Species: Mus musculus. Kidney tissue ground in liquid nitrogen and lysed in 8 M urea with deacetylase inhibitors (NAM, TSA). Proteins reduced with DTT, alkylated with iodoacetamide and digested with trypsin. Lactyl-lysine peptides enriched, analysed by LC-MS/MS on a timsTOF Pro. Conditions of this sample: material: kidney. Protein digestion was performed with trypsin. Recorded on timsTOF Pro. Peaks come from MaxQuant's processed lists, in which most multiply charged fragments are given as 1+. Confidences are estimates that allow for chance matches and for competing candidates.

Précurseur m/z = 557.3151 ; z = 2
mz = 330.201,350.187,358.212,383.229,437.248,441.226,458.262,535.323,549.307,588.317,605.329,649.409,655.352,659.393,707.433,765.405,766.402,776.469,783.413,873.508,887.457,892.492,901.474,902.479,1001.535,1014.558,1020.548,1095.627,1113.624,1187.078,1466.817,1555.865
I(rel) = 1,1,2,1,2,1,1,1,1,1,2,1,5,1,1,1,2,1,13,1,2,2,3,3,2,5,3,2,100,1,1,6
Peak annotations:
437.248: b4
1014.558: y7
1113.624: p
Match: VSIHC[+57.0215]RK[+86.0368]K (outside chance) / GRAQLEQRR (outside chance) / VSIHC[+57.0215]RKK[+86.0368] (outside chance)